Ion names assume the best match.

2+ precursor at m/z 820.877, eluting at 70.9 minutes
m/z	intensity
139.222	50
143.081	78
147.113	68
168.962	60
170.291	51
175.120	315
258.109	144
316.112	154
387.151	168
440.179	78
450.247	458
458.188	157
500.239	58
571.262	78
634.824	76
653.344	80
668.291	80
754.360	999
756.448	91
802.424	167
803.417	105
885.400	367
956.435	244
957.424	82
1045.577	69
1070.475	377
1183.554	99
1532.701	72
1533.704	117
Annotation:
m/z 143.081: b(2)
m/z 175.120: y(1)
m/z 258.109: b(3)
m/z 316.112: int. ADE
m/z 387.151: b(4)
m/z 440.179: b(5)-H2O
m/z 458.188: b(5)
m/z 668.291: b(7)-NH3
m/z 754.360: y(7)
m/z 885.400: y(8)
m/z 956.435: y(9)
m/z 1070.475: y(10)
m/z 1183.554: y(11)
Suggested sequence: AADEALNAMPSNGSHR
How sure: 0.99
Modified residues: none
Molecular formula: C65H105N23O25S
Cleavages seen: 9 of 15
Protein match: Stromal interaction molecule 1 (Stim1, P70302)
Protein positions: 543-558
Measured neutral mass: 1639.739 Da

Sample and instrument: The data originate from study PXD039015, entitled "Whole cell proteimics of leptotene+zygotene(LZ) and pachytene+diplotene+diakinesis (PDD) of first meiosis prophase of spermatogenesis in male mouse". The biological source of the sample is Mus musculus. Enzyme used for proteolysis: trypsin. The instrument was Q Exactive Plus, and the fragmentation method was HCD.